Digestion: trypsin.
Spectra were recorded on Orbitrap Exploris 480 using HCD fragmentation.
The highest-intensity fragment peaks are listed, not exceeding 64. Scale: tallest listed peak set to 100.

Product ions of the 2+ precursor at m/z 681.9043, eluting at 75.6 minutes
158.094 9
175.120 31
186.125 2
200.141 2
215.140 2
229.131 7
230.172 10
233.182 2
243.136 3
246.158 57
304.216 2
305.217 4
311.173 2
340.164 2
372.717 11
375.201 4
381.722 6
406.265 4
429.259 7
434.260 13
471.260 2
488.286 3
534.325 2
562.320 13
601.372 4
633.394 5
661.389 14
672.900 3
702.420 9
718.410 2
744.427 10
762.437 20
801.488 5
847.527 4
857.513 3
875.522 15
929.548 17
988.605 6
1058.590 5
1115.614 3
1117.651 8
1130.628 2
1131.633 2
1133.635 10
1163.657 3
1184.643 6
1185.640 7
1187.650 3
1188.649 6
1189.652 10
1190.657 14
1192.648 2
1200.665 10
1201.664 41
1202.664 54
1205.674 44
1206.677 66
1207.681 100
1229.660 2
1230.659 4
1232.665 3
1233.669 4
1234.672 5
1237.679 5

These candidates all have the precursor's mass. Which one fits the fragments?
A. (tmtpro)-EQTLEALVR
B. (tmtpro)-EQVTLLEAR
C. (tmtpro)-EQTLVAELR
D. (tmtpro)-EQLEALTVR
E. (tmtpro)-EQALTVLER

Best fit: B
The number of matched b and y ions is 5 for A, 15 for B, 7 for C, 5 for D and 5 for E.

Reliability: 99%
Fragment matches: 158.094 [y(1)-NH3], 175.120 [y(1)], 229.131 [y(2)-NH3], 246.158 [y(2)], 305.217 [tag ion], 375.201 [y(3)], 406.265 [a(1)], 434.260 [b(1)], 471.260 [y(4)-NH3], 488.286 [y(4)], 534.325 [a(2)], 562.320 [b(2)], 601.372 [y(5)], 633.394 [a(3)], 661.389 [b(3)], 672.900 [p-H2O^2], 702.420 [y(6)], 744.427 [b(4)-H2O], 762.437 [b(4)], 801.488 [y(7)], 847.527 [a(5)], 857.513 [b(5)-H2O], 875.522 [b(5)], 929.548 [y(8)], 988.605 [b(6)], 1117.651 [b(7)]